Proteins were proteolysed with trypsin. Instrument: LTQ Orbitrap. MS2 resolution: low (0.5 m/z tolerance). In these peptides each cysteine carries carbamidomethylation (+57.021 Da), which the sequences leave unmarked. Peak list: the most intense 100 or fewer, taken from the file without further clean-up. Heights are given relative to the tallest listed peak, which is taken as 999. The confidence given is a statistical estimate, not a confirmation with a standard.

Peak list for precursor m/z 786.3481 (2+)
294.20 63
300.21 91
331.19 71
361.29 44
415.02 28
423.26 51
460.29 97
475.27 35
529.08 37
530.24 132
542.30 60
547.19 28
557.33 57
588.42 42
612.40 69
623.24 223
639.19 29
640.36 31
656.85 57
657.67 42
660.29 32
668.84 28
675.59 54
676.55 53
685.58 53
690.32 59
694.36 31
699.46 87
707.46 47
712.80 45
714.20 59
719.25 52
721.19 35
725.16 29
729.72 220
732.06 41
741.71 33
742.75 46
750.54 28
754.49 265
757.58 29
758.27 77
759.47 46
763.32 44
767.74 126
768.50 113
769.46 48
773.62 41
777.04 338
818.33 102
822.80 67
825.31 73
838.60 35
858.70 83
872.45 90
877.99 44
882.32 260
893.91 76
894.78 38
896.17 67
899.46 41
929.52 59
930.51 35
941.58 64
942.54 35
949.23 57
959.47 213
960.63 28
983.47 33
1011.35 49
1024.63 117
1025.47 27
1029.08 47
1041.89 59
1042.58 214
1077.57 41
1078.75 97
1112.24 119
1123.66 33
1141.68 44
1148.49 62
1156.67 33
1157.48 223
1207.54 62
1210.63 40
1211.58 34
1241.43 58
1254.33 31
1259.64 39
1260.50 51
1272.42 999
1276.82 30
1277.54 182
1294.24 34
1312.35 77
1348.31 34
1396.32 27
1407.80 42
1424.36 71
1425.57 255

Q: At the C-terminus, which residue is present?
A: K, that is, lysine.

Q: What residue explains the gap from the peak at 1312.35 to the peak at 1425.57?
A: The gap is 113.22, which matches leucine or isoleucine (L/I), residue mass 113.08.

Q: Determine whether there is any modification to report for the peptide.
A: No reportable modification.

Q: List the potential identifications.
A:
  IWDDCGAMYEAIK | 99%

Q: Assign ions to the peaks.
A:
| m/z | ion |
|---|---|
| 300.21 | b2 |
| 331.19 | y3 |
| 460.29 | y4 |
| 530.24 | b4 |
| 623.24 | y5 |
| 690.32 | b5 |
| 729.72 | y12(2+) |
| 754.49 | y6 |
| 777.04 | precursor-H2O(2+) |
| 818.33 | b7 |
| 825.31 | y7 |
| 882.32 | y8 |
| 949.23 | b8 |
| 1042.58 | y9 |
| 1112.24 | b9 |
| 1157.48 | y10 |
| 1241.43 | b10 |
| 1272.42 | y11 |
| 1312.35 | b11 |
| 1425.57 | b12 |

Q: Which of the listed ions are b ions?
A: b2, b4, b5, b7, b8, b9, b10, b11 and b12.